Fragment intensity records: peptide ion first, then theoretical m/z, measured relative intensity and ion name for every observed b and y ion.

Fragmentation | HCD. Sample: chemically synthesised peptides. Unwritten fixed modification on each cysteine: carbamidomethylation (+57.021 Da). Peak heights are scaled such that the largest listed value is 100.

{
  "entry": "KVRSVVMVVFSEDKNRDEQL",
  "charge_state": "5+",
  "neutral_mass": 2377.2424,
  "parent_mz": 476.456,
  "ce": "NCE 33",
  "masses": [132.102,260.160,285.690,335.224,384.272,400.744,450.278,451.738,499.813,509.252,570.372,573.347,573.773,617.289,660.331,669.441,690.823,707.037,740.357,774.374,800.481,899.549,902.469,998.618,1017.496,1146.539],
  "heights": [22.6,3.2,5.2,48.3,1.5,79.1,100.0,2.3,16.2,6.6,9.5,5.4,6.6,40.8,4.6,27.9,44.9,1.5,5.5,7.1,37.4,15.7,4.1,1.5,5.3,2.1],
  "ion": ["y1","y2","b5^2+","b6^2+","b3","b7^2+","b8^2+","y7^2+","b9^2+","y8^2+","b5","b10^2+","y9^2+","y10^2+","y5","b6","y11^2+","b18^3+","y12^2+","y6","b7","b8","y7","b9","y8","y9"]
}

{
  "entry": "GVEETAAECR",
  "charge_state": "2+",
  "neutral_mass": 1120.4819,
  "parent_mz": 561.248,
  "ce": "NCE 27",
  "masses": [157.097,175.119,286.140,303.637,335.150,354.161,415.182,418.682,464.192,483.203,516.230,532.737,535.229,587.267,606.266,658.304,707.314,787.347,836.357,947.378,965.399],
  "heights": [75.9,7.0,30.6,2.4,30.9,10.9,14.2,0.7,49.9,11.1,10.3,1.5,100.0,6.2,91.2,3.1,96.7,1.0,63.4,13.8,50.7],
  "ion": ["b2","y1","b3","y5^2+","y2","y6^2+","b4","y7^2+","y3","y8^2+","b5","y9^2+","y4","b6","y5","b7","y6","b8","y7","b9","y8"]
}

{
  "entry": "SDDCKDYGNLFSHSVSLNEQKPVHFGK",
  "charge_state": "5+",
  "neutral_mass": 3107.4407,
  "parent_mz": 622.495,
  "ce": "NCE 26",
  "masses": [147.113,203.066,204.134,318.093,342.695,351.203,361.127,442.658,470.772,471.169,528.190,569.637,592.315,598.648,647.671,684.383,685.365,692.373,721.246,741.907,742.387,785.423,796.741,835.084,853.952,897.468,941.331,1055.373],
  "heights": [9.8,96.4,13.1,17.8,6.8,24.9,10.1,8.0,10.9,9.2,17.3,20.3,14.8,32.8,99.2,55.6,71.8,26.9,27.2,18.0,100.0,29.9,9.9,9.9,7.7,9.1,13.7,16.7],
  "ion": ["y1","b2","y2","b3","y6^2+","y3","b6^2+","b7^2+","y8^2+","b8^2+","b9^2+","y15^3+","y10^2+","y16^3+","y17^3+","y6","y18^3+","y12^2+","b6","y13^2+","y20^3+","y14^2+","y21^3+","y22^3+","y15^2+","y16^2+","b8","b9"]
}

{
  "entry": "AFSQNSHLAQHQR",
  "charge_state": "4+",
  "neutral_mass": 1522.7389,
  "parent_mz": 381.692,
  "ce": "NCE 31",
  "masses": [175.119,219.113,220.622,303.178,376.712,440.236,445.241,488.757,545.779,568.295,639.332,653.324,752.416,889.475,976.507],
  "heights": [60.3,14.6,11.5,36.5,9.7,39.3,37.5,23.0,33.8,35.1,100.0,15.9,78.4,11.8,6.3],
  "ion": ["y1","b2","y3^2+","y2","y6^2+","y3","y7^2+","y8^2+","y9^2+","y4","y5","y11^2+","y6","y7","y8"]
}

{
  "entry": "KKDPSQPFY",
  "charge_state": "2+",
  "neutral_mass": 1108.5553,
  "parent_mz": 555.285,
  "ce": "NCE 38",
  "masses": [182.081,257.197,278.658,329.150,342.687,372.224,391.214,426.202,464.748,469.277,684.367,738.346,781.420,853.373,928.489,981.468],
  "heights": [57.4,19.0,2.9,62.6,10.4,34.2,22.8,62.1,5.8,14.5,100.0,3.3,4.2,2.1,11.3,4.3],
  "ion": ["y1","b2","b5^2+","y2","b6^2+","b3","b7^2+","y3","b8^2+","b4","b6","y6","b7","y7","b8","y8"]
}

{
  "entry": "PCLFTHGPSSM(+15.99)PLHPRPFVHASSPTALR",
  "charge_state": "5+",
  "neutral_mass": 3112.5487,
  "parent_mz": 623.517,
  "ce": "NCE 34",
  "masses": [175.119,258.091,279.174,288.203,359.240,371.175,378.679,407.189,460.288,470.254,518.243,542.748,557.341,619.291,628.352,644.373,677.363,692.670,731.405,768.426,802.442,832.429,836.955,893.497,939.501,942.024],
  "heights": [93.8,74.3,37.2,7.1,9.0,30.9,20.6,23.6,20.0,19.9,17.2,7.0,78.2,16.3,19.9,40.4,8.3,9.2,100.0,67.7,71.1,13.2,25.1,8.4,13.6,41.4],
  "ion": ["y1","b2","y5^2+","y2","y3","b3","b6^2+","b7^2+","y4","y9^2+","b4","b10^2+","y5","b5","y17^3+","y6","y18^3+","b18^3+","y7","y14^2+","y8","y23^3+","y15^2+","y16^2+","y9","y17^2+"]
}

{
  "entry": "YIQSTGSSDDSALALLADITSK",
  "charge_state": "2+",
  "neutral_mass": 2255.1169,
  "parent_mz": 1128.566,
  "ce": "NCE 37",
  "masses": [147.113,234.145,277.155,335.193,405.213,448.277,492.245,563.304,634.341,747.425,860.509,931.546,939.405,1044.630,1115.667,1202.699,1212.501,1317.726,1396.623,1432.753,1519.785,1606.817,1663.839,1764.886,1851.918],
  "heights": [24.3,53.6,68.4,100.0,45.2,62.9,6.5,57.4,91.6,74.0,43.7,49.0,1.7,19.3,9.8,13.7,2.1,6.3,2.4,6.5,7.4,2.9,6.2,1.6,3.3],
  "ion": ["y1","y2","b2","y3","b3","y4","b4","y5","y6","y7","y8","y9","b9","y10","y11","y12","b12","y13","b14","y14","y15","y16","y17","y18","y19"]
}

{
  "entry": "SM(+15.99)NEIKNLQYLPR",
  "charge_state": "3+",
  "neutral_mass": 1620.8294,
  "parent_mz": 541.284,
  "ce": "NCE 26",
  "masses": [175.119,235.075,272.172,274.663,338.692,349.118,385.256,417.195,473.737,478.160,516.303,537.766,548.319,572.846,591.244,637.367,676.378,694.388,719.339,767.906,789.462,833.382,903.505,946.466,1031.600,1074.525,1144.684],
  "heights": [1.0,23.8,17.3,2.5,2.5,4.2,17.4,4.3,6.5,10.3,17.2,4.9,69.0,26.2,6.8,9.5,36.6,100.0,3.8,2.2,5.7,10.6,13.3,6.9,5.2,3.5,1.1],
  "ion": ["y1","b2","y2","y4^2+","y5^2+","b3","y3","b7^2+","b8^2+","b4","y8^2+","b9^2+","y4","y9^2+","b5","y10^2+","y5","y11^2+","b6","y12^2+","y6","b7","y7","b8","y8","b9","y9"]
}